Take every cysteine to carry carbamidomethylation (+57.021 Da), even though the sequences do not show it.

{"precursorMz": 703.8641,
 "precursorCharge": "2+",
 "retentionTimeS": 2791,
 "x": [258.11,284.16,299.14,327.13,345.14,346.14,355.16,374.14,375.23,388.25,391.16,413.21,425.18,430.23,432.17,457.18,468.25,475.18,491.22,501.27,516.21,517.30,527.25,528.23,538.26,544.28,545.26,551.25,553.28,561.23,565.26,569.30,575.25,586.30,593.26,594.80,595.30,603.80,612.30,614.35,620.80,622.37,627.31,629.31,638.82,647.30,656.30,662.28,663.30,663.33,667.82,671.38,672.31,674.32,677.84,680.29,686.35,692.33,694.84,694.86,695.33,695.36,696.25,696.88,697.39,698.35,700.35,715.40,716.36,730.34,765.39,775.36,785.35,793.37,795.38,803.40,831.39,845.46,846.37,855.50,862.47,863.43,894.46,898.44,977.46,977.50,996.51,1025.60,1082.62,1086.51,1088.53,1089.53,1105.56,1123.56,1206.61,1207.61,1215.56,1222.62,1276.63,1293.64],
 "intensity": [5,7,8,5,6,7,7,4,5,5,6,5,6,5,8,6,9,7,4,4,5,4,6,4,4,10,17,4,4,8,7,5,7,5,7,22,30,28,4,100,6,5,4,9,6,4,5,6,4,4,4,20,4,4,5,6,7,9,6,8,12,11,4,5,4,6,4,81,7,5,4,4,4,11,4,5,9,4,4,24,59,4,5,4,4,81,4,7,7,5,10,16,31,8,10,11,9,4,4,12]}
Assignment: ISTQDFTPEQIK
Estimated confidence: near certain, 99%
Modifications: none
Elemental formula: C62H99N15O22
Precursor error: +3.4 ppm
Bond coverage: 9 of 11
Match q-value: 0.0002
Neutral mass: 1405.714 Da
Assigned peaks:
388.25  y3 +QIK
517.30  y4 +E
614.35  y5 +P
715.40  y6 +T
862.47  y7 +F
977.50  y8 +D
1105.56  y9 +Q
553.28  y9²⁺
1206.61  y10 +T
603.80  y10²⁺
1293.64  y11 +S
430.23  b4
545.26  b5 +D
692.33  b6 +F
793.37  b7 +T
697.39  y6-H2O
1088.53  y9-NH3
544.28  y9-H2O²⁺
594.80  y10-H2O²⁺
595.30  y10-NH3²⁺
1276.63  y11-NH3
638.82  y11-NH3²⁺
284.16  b3-H2O
527.25  b5-H2O
528.23  b5-NH3
674.32  b6-H2O
775.36  b7-H2O
694.86  prec-H2O²⁺
695.36  prec-NH3²⁺
258.11  internal EQ
345.14  internal TQD
355.16  internal PEQ
391.16  internal QDF
432.17  internal STQD
468.25  internal PEQI
1207.61  y10 13C

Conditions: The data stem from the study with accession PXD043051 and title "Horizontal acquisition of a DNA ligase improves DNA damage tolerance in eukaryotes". The sample material stems from Adineta vaga. Protease: trypsin. Spectra were acquired on timsTOF Pro.